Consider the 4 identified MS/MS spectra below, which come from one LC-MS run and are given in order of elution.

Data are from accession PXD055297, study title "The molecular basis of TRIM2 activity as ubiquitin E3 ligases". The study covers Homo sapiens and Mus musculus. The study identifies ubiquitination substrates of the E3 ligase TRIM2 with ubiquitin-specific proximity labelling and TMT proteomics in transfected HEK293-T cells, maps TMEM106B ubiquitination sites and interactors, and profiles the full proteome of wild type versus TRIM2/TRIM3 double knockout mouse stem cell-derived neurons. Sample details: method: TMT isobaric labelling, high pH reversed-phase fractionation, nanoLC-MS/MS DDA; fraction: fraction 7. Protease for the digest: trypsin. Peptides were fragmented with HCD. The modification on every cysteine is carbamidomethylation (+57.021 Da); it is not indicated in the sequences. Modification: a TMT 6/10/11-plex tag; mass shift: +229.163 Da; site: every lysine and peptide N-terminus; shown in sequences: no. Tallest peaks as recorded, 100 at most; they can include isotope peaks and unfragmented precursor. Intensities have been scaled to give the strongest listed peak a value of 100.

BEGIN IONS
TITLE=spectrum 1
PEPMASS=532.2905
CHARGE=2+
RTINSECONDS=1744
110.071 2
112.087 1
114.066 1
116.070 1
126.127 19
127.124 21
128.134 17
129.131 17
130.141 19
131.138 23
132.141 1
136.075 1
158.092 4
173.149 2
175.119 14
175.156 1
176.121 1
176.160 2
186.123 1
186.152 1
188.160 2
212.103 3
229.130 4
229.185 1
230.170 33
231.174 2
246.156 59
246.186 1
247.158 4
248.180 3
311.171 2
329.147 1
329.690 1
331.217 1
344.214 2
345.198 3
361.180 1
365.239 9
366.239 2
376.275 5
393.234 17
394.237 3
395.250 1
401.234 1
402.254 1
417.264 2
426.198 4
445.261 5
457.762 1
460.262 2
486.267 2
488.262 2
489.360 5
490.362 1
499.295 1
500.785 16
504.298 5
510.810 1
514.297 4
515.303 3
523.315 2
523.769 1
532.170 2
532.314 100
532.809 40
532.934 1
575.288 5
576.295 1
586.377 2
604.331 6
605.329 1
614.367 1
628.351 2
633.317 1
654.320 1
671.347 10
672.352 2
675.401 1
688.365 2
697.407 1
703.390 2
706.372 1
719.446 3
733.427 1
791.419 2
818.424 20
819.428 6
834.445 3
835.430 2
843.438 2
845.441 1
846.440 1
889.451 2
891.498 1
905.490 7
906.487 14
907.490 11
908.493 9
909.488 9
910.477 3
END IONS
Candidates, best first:
1. YPNVDAR - 0.90
Chemical formula: C44[13C]4H75N12[15N]O14 | Calculated monoisotopic mass: 1062.5661 Da | Share of listed intensity explained: 52%
Labelled peaks:
| m/z | ion |
|---|---|
| 112.087 | imm(R-NH3) |
| 126.127 | tag reporter |
| 127.124 | tag reporter |
| 128.134 | tag reporter |
| 129.131 | tag reporter |
| 130.141 | tag reporter |
| 131.138 | tag reporter |
| 132.141 | tag reporter 13C |
| 136.075 | imm(Y) |
| 158.092 | y1-NH3+ |
| 175.119 | y1+ |
| 176.121 | y1+ 13C |
| 212.103 | int. PN |
| 229.130 | y2-NH3+ |
| 230.170 | intact tag |
| 231.174 | intact tag 13C |
| 246.156 | y2+ |
| 247.158 | y2+ 13C |
| 311.171 | int. PNV |
| 329.147 | int. NVD |
| 361.180 | y3+ |
| 365.239 | a1+ |
| 366.239 | a1+ 13C |
| 393.234 | b1+ |
| 394.237 | b1+ 13C |
| 426.198 | int. PNVD |
| 604.331 | b3+ |
| 605.329 | b3+ 13C |
| 654.320 | y6-NH3+ |
| 671.347 | y6+ |
| 672.352 | y6+ 13C |
| 675.401 | a4+ |
| 703.390 | b4+ |
| 818.424 | b5+ |
| 819.428 | b5+ 13C |
| 889.451 | b6+ |

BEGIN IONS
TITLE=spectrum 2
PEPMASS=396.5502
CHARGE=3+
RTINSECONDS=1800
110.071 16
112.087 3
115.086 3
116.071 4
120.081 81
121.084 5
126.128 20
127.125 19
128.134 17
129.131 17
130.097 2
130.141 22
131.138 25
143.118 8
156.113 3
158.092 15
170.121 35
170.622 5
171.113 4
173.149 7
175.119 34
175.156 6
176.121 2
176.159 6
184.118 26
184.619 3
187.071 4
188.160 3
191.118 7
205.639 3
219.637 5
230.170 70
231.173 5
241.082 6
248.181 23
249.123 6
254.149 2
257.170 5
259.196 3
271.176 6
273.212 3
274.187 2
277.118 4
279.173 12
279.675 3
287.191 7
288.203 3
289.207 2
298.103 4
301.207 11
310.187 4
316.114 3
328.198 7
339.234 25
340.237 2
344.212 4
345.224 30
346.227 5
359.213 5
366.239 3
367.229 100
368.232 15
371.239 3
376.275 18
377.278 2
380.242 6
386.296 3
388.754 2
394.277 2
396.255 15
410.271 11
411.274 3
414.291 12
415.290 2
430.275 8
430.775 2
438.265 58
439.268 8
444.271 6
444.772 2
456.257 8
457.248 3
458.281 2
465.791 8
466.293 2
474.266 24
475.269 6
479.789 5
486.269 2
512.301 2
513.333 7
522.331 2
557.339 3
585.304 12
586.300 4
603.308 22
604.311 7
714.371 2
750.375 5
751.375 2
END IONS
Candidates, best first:
1. HAFEEGLR - 0.99
Chemical formula: C50[13C]4H83N14[15N]O15 | Calculated monoisotopic mass: 1186.6298 Da | Share of listed intensity explained: 72%
Labelled peaks:
| m/z | ion |
|---|---|
| 110.071 | imm(H) |
| 112.087 | imm(R-NH3) |
| 120.081 | imm(F) |
| 121.084 | imm(F) 13C |
| 126.128 | tag reporter |
| 127.125 | tag reporter |
| 128.134 | tag reporter |
| 129.131 | tag reporter |
| 130.141 | tag reporter |
| 131.138 | tag reporter |
| 143.118 | int. GL-CO |
| 158.092 | y1-NH3+ |
| 171.113 | int. GL |
| 175.119 | y1+ |
| 176.121 | y1+ 13C |
| 184.118 | b1++ |
| 184.619 | b1++ 13C |
| 187.071 | int. EG |
| 219.637 | b2++ |
| 230.170 | intact tag |
| 231.173 | intact tag 13C |
| 249.123 | int. FE-CO |
| 271.176 | y2-NH3+ |
| 277.118 | int. FE |
| 288.203 | y2+ |
| 298.103 | int. EEG-H2O |
| 316.114 | int. EEG |
| 328.198 | y3-NH3+ |
| 339.234 | a1+ |
| 340.237 | a1+ 13C |
| 345.224 | y3+ |
| 346.227 | y3+ 13C |
| 367.229 | b1+ |
| 368.232 | b1+ 13C |
| 410.271 | a2+ |
| 411.274 | a2+ 13C |
| 438.265 | b2+ |
| 439.268 | b2+ 13C |
| 456.257 | y4-H2O+ |
| 474.266 | y4+ |
| 475.269 | y4+ 13C |
| 557.339 | a3+ |
| 585.304 | y5-H2O+ |
| 603.308 | y5+ |
| 604.311 | y5+ 13C |
| 714.371 | b4+ |
| 750.375 | y6+ |
| 751.375 | y6+ 13C |

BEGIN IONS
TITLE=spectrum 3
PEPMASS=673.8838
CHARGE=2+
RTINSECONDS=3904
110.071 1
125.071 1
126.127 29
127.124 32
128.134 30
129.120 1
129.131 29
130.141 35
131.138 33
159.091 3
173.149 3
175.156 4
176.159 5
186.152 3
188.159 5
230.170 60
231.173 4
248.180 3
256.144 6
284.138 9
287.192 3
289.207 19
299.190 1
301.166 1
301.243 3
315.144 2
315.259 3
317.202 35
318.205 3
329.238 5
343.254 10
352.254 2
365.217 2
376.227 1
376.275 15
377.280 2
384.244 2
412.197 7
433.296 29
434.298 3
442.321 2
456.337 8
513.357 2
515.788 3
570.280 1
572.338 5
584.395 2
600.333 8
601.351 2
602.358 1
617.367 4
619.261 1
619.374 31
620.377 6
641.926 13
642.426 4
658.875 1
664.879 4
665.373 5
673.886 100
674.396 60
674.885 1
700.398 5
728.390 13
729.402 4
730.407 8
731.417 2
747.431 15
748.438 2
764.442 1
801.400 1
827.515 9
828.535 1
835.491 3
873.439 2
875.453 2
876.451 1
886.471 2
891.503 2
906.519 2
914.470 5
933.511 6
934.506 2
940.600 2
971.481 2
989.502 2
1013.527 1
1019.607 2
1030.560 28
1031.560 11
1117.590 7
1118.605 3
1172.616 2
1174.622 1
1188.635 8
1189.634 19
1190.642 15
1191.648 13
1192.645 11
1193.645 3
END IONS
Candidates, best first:
1. SPWQWGK - 0.99
Chemical formula: C59[13C]8H97N13[15N]2O14 | Calculated monoisotopic mass: 1345.7549 Da | Share of listed intensity explained: 70%
Labelled peaks:
| m/z | ion |
|---|---|
| 126.127 | tag reporter |
| 127.124 | tag reporter |
| 128.134 | tag reporter |
| 129.131 | tag reporter |
| 130.141 | tag reporter |
| 131.138 | tag reporter |
| 159.091 | imm(W) |
| 230.170 | intact tag |
| 231.173 | intact tag 13C |
| 256.144 | int. PW-CO |
| 284.138 | int. PW |
| 289.207 | a1+ |
| 315.144 | int. WQ |
| 317.202 | b1+ |
| 318.205 | b1+ 13C |
| 376.275 | y1+ |
| 377.280 | y1+ 13C |
| 412.197 | int. PWQ |
| 433.296 | y2+ |
| 434.298 | y2+ 13C |
| 515.788 | y6++ |
| 572.338 | a3+ |
| 600.333 | b3+ |
| 619.374 | y3+ |
| 620.377 | y3+ 13C |
| 664.879 | prec-H2O++ |
| 665.373 | prec-NH3++ |
| 673.886 | prec++ |
| 700.398 | a4+ |
| 728.390 | b4+ |
| 730.407 | y4-NH3+ |
| 731.417 | y4-NH3+ 13C |
| 747.431 | y4+ |
| 748.438 | y4+ 13C |
| 886.471 | a5+ |
| 914.470 | b5+ |
| 933.511 | y5+ |
| 934.506 | y5+ 13C |
| 1030.560 | y6+ |
| 1031.560 | y6+ 13C |

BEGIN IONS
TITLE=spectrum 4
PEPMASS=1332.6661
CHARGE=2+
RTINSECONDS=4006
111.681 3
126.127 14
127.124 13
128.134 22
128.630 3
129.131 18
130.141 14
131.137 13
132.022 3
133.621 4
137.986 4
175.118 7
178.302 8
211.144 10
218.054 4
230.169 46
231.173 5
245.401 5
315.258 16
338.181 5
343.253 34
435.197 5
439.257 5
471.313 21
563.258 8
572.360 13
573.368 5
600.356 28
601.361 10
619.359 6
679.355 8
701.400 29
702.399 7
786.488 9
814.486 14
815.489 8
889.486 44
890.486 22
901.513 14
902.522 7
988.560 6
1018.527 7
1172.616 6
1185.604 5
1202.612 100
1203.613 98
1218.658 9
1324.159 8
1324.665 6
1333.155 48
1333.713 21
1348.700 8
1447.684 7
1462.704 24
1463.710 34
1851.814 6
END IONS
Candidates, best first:
1. LQETLSSTEEDPSEPLVQNYR - 0.99
Chemical formula: C111[13C]4H183N28[15N]O43 | Calculated monoisotopic mass: 2663.3129 Da | Share of listed intensity explained: 81%
Labelled peaks:
| m/z | ion |
|---|---|
| 126.127 | tag reporter |
| 127.124 | tag reporter |
| 128.134 | tag reporter |
| 129.131 | tag reporter |
| 130.141 | tag reporter |
| 131.137 | tag reporter |
| 175.118 | y1+ |
| 211.144 | int. PL |
| 230.169 | intact tag |
| 231.173 | intact tag 13C |
| 315.258 | a1+ |
| 338.181 | y2+ |
| 343.253 | b1+ |
| 435.197 | y3-NH3+ |
| 471.313 | b2+ |
| 563.258 | y4-NH3+ |
| 572.360 | a3+ |
| 573.368 | a3+ 13C |
| 600.356 | b3+ |
| 601.361 | b3+ 13C |
| 679.355 | y5+ |
| 701.400 | b4+ |
| 702.399 | b4+ 13C |
| 786.488 | a5+ |
| 814.486 | b5+ |
| 815.489 | b5+ 13C |
| 889.486 | y7+ |
| 890.486 | y7+ 13C |
| 901.513 | b6+ |
| 902.522 | b6+ 13C |
| 1018.527 | y8+ |
| 1202.612 | y10+ |
| 1203.613 | y10+ 13C |
| 1462.704 | b11+ |
| 1463.710 | b11+ 13C |